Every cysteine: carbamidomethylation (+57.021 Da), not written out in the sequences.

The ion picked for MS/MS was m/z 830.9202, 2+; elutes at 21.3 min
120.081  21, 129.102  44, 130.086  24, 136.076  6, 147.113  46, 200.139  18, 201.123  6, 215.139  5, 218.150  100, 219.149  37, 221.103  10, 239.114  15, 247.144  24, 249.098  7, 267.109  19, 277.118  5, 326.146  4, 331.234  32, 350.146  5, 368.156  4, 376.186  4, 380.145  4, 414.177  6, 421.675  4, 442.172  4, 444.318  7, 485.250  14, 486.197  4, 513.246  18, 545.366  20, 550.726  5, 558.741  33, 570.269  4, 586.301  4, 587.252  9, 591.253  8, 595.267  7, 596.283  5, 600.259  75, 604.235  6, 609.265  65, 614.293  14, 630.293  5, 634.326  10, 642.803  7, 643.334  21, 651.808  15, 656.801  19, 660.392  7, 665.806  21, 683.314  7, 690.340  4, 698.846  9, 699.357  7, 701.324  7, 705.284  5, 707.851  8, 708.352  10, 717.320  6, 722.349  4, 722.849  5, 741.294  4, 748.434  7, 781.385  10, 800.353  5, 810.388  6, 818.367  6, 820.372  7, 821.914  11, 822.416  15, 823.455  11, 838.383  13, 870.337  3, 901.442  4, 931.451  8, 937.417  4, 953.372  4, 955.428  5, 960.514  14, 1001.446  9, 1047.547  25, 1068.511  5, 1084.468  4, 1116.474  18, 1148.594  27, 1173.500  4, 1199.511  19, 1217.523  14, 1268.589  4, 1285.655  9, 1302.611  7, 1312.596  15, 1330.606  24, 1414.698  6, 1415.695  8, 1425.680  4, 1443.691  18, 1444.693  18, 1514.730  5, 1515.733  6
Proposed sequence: VFEHTSHYDTLIAK [0.99]
Intensity explained: 87%
Backbone bonds with an ion: 13 of 13
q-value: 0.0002
Protein match: Bifunctional purine biosynthesis protein PurH (purH, A3DEU9)
Position in protein: 175-188
Protein's organism: Acetivibrio thermocellus
Order taken from the database: none
Peak labels:
218.150 y2
600.259 b10-H2O++
609.265 b10++
147.113 y1
129.102 y1-H2O
219.149 a2
558.741 b9++
331.234 y3
1148.594 y10
1047.547 y9
130.086 y1-NH3
1330.606 b11
247.144 b2
643.334 y11++
665.806 b11++
120.081 imm(F)
545.366 y5
267.109 EH internal
656.801 b11-H2O++
1199.511 b10-H2O
1444.693 b12 M+1
1116.474 b9
200.139 y2-H2O
513.246 b4
1443.691 b12
1312.596 b11-H2O
239.114 HT internal
822.416 parent-H2O++ M+1
485.250 a4
614.293 b5
960.514 y8
1217.523 b10
838.383 b7
821.914 parent-H2O++
823.455 y7
634.326 y11-H2O++
221.103 HT-H2O internal
708.352 y12++ M+1
781.385 y13++
1001.446 b8
1285.655 y11
698.846 y12-H2O++
707.851 y12++
1415.695 a12
660.392 y6
683.314 b6-H2O
701.324 b6
1302.611 a11
249.098 EH-H2O internal
444.318 y4
820.372 b7-H2O
1414.698 y12
810.388 a7
136.076 imm(Y)
1515.733 b13 M+1
201.123 y2-NH3
414.177 FEH internal
1514.730 b13
215.139 TL internal
596.283 b5-H2O
277.118 FE internal
350.146 EHT-H2O internal
722.849 b12++ M+1
376.186 b3
1425.680 b12-H2O
722.349 b12++
368.156 EHT internal
326.146 HTS internal
380.145 YDT internal
586.301 a5

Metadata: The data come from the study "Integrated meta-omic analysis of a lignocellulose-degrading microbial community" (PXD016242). Sample details: organism: SEM1b microbial consortium (Ruminiclostridium thermocellum, Coprothermobacter proteolyticus, Methanothermobacter thermautotrophicus and others); material: cells from culture; medium: spruce cellulose medium; time: 23 h. The enzyme used for digestion was trypsin. Mass spectrometer Q Exactive, fragmentation HCD.